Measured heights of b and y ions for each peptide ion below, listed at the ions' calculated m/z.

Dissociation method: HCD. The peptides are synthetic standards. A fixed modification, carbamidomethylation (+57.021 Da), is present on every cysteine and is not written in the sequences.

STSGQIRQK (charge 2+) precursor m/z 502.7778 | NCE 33
147.113 | 0.09 = y1
189.087 | 0.27 = b2
275.171 | 0.02 = y2
336.711 | 0.02 = y5^2
365.222 | 0.09 = y6^2
408.738 | 0.46 = y7^2
431.272 | 0.18 = y3
459.262 | 0.23 = y8^2
461.199 | 0.02 = b5
544.357 | 0.19 = y4
672.415 | 0.11 = y5
729.437 | 0.44 = y6
816.469 | 1.00 = y7
858.443 | 0.05 = b8
917.516 | 0.02 = y8

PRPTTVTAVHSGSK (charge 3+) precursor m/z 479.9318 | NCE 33
147.113 | 0.15 = y1
234.145 | 0.04 = y2
254.161 | 0.12 = b2
258.132 | 0.24 = y5^2
277.158 | 0.02 = b5^2
291.166 | 0.09 = y3
307.666 | 0.14 = y6^2
326.692 | 0.04 = b6^2
343.185 | 0.07 = y7^2
377.216 | 0.19 = b7^2
378.198 | 0.46 = y4
393.709 | 0.22 = y8^2
412.735 | 0.05 = b8^2
443.243 | 0.04 = y9^2
452.262 | 0.15 = b4
515.257 | 0.71 = y5
530.799 | 0.07 = b10^2
553.309 | 1.00 = b5
574.315 | 0.03 = b11^2
602.825 | 0.03 = b12^2
614.326 | 0.42 = y6
646.341 | 0.08 = b13^2
652.378 | 0.49 = b6
685.363 | 0.51 = y7
753.425 | 0.14 = b7
786.410 | 0.83 = y8
824.462 | 0.34 = b8
885.479 | 0.10 = y9
923.531 | 0.24 = b9
986.527 | 0.02 = y10

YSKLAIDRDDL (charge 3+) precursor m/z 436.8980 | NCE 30
132.102 | 0.14 = y1
247.129 | 0.02 = y2
251.103 | 0.04 = b2
282.163 | 0.04 = b5^2
373.688 | 0.04 = y6^2
379.198 | 0.06 = b3
474.269 | 0.11 = b8^2
492.282 | 0.12 = b4
518.257 | 0.18 = y4
529.796 | 0.06 = y9^2
531.783 | 0.02 = b9^2
563.319 | 0.24 = b5
573.312 | 0.30 = y10^2
589.296 | 0.15 = b10^2
633.284 | 1.00 = y5
746.368 | 0.38 = y6
817.405 | 0.48 = y7
930.489 | 0.43 = y8

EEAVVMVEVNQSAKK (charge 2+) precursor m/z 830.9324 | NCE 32
147.113 | 0.04 = y1
259.092 | 0.27 = b2
275.208 | 0.04 = y2
330.130 | 0.67 = b3
346.245 | 0.04 = y3
429.198 | 0.49 = b4
433.277 | 0.09 = y4
501.783 | 0.04 = y9^2
528.266 | 0.18 = b5
561.336 | 0.04 = y5
567.303 | 0.09 = y10^2
616.837 | 0.11 = y11^2
659.307 | 0.11 = b6
666.371 | 0.08 = y12^2
675.378 | 0.21 = y6
701.890 | 0.07 = y13^2
758.375 | 0.05 = b7
774.447 | 0.23 = y7
887.418 | 0.03 = b8
903.489 | 0.54 = y8
1002.558 | 0.63 = y9
1133.598 | 1.00 = y10
1232.667 | 0.81 = y11
1331.735 | 0.10 = y12
1402.772 | 0.03 = y13

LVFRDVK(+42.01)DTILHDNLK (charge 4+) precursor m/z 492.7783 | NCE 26
147.113 | 0.03 = y1
213.160 | 0.08 = b2
313.666 | 0.02 = y5^2
370.208 | 0.05 = y6^2
477.274 | 0.06 = y8^2
489.267 | 0.03 = y4
534.788 | 0.04 = y9^2
585.984 | 1.00 = y14^3
619.007 | 0.36 = y15^3
619.841 | 0.02 = y10^2
626.326 | 0.10 = y5
739.410 | 0.09 = y6
740.420 | 0.03 = b12^2
852.494 | 0.02 = y7